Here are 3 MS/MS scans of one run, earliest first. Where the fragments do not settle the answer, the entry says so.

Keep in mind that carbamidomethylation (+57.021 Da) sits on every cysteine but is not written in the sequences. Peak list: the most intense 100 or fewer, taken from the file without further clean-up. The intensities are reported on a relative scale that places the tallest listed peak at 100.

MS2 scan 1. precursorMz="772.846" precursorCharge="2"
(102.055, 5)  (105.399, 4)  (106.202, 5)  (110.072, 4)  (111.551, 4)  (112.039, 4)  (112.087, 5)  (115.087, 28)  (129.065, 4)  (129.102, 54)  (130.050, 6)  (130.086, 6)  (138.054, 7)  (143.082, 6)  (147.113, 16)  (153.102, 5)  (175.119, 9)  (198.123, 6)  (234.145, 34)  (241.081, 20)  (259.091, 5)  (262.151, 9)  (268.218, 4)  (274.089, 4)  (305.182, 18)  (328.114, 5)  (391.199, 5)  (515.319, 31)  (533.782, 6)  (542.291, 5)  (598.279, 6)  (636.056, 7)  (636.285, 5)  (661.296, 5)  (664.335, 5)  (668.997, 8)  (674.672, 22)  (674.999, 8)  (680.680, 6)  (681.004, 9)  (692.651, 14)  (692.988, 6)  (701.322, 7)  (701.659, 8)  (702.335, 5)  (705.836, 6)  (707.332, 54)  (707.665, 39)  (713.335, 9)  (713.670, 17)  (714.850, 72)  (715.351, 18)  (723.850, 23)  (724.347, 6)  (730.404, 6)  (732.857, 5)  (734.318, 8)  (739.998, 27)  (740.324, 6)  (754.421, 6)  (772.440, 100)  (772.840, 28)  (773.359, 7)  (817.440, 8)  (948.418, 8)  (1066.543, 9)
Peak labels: 129.102 -> y1-H2O | 234.145 -> y2 | 515.319 -> y5 | 772.840 -> precursor^2 | 723.850 -> precursor-H3PO4^2 | 241.081 -> b2-H2O | 305.182 -> y3 | 147.113 -> y1 | 817.440 -> y8 | 130.050 -> b1 | 730.404 -> y7 | 130.086 -> y1-NH3 | 724.347 -> precursor-H3PO4^2 M+1 | 102.055 -> a1 | 328.114 -> b3-H2O | 259.091 -> b2
Peptide candidates: {"(+42.01)-SESSS(+79.97)KSSQPLASK": 0.45, "(+42.01)-SES(+79.97)SSKSSQPLASK": 0.20, "(+42.01)-SESS(+79.97)SKSSQPLASK": 0.10, "(+42.01)-S(+79.97)ESSSKSSQPLASK": 0.10}

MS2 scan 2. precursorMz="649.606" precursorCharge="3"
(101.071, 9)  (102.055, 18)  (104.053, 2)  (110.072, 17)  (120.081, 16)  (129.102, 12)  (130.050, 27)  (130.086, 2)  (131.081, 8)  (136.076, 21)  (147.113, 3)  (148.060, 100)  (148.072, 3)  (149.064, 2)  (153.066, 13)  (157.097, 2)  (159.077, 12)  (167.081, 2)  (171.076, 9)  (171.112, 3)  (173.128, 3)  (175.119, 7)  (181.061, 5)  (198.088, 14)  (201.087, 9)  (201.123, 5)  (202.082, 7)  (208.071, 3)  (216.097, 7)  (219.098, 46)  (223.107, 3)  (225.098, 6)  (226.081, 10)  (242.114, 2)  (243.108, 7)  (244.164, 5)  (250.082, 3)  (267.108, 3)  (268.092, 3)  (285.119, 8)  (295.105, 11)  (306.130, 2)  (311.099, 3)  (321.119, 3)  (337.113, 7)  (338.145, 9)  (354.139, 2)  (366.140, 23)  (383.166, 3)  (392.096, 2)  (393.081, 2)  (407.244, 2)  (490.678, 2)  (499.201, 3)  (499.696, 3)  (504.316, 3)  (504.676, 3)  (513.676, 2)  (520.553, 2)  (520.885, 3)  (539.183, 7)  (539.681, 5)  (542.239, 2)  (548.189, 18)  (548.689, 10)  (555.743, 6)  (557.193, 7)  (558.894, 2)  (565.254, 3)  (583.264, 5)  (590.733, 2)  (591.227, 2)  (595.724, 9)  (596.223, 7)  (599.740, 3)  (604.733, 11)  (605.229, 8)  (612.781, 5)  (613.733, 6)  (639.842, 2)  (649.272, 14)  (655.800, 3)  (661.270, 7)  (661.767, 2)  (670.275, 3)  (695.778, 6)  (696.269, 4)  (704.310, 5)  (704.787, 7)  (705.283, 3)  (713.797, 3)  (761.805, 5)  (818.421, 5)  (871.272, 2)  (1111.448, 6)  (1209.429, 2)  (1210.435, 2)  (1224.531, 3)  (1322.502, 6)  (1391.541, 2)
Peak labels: 148.060 -> y1 | 219.098 -> y2 | 130.050 -> y1-H2O | 136.076 -> imm(Y) | 102.055 -> imm(E) | 548.189 -> b9-H2O^2 | 110.072 -> imm(H) | 198.088 -> int. NT-H2O | 159.077 -> int. SA | 604.733 -> b10-H2O^2 | 226.081 -> b2-NH3 | 548.689 -> b9-H2O^2 M+1 | 101.071 -> a1 | 201.087 -> y2-H2O | 605.229 -> b10-H2O^2 M+1 | 131.081 -> int. SA-CO | 704.787 -> b12-H2O^2 | 202.082 -> int. SN | 661.270 -> b11-H2O^2 | 557.193 -> b9^2 | 243.108 -> b2 | 216.097 -> int. NT | 613.733 -> b10^2 | 225.098 -> b2-H2O | 1322.502 -> b11-NH3 | 201.123 -> int. SI | 761.805 -> b13-H2O^2 | 704.310 -> y7-NH3 | 504.676 -> b8-H2O^2 | 713.797 -> b12^2 | 670.275 -> b11^2 | 173.128 -> int. SI-CO | 705.283 -> b12-H2O^2 M+1 | 383.166 -> b4-H3PO4 | 1209.429 -> b10-NH3 | 591.227 -> y6-NH3 | 104.053 -> imm(M) | 661.767 -> b11-H2O^2 M+1 | 1210.435 -> b10-NH3 M+1 | 149.064 -> y1 M+1 | 513.676 -> b8^2 | 392.096 -> b3-H2O | 306.130 -> y3 | 871.272 -> b7-H2O | 393.081 -> b3-NH3
Peptide candidates: {"QNS(+79.97)AYNMHSILSNTSAE": 0.70, "QNSAY(+79.97)NMHSILSNTSAE": 0.30}

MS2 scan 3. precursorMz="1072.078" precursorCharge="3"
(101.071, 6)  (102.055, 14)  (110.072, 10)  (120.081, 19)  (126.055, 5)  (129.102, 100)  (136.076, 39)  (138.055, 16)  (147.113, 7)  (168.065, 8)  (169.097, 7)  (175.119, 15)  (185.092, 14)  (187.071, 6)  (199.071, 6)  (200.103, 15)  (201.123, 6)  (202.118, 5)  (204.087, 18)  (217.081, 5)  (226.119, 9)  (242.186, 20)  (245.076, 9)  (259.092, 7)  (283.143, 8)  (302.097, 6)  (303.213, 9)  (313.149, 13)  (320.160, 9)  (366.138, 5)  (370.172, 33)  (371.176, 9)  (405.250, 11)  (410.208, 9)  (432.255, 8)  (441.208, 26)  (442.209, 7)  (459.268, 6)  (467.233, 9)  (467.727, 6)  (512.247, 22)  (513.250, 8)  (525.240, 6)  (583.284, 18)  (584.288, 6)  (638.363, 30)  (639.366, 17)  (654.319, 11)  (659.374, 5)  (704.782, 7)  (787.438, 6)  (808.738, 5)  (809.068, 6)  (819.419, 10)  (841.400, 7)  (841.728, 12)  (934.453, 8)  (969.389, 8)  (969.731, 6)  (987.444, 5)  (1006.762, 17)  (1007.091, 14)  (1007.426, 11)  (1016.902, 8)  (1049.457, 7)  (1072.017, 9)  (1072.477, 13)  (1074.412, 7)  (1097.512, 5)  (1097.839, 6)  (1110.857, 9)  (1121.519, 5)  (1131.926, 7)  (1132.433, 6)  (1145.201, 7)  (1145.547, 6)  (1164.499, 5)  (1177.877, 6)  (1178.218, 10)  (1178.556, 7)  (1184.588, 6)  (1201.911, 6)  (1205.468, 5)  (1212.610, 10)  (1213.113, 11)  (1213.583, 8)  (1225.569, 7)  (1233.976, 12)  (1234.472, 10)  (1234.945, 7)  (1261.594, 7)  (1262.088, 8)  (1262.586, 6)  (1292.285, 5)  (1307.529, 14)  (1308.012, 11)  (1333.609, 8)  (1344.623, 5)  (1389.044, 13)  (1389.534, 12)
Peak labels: 129.102 -> y1-H2O | 136.076 -> imm(Y) | 242.186 -> b2 | 120.081 -> imm(F) | 102.055 -> imm(E) | 405.250 -> b3 | 819.419 -> y6 | 410.208 -> y6^2 | 303.213 -> y2 | 934.453 -> y7 | 432.255 -> y3 | 704.782 -> y11^2 | 147.113 -> y1 | 1049.457 -> y8 | 525.240 -> y8^2 | 101.071 -> imm(Q) | 467.727 -> y7^2 | 659.374 -> y5 | 1164.499 -> y9
Peptide candidates: {"IKYFGFDDLS(+79.97)ES(+79.97)EDDEDDDCQVERK": 0.98}
Mods: phosphorylation on S10 and phosphorylation on S12
Matched intensity: 27%
Bond coverage: 11 of 24
Order taken from the database: I1-K2, F4-D14, D15-E16, Q21-V22

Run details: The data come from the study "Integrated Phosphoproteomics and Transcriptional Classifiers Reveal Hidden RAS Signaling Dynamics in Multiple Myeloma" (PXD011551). Organism of origin: Homo sapiens. Sample details: health: multiple myeloma; strain: MM.1S; extract: phosphopeptide enrichment (Fe3+-IMAC). Protein cleavage by trypsin. Data were collected with HCD fragmentation on Q Exactive Plus.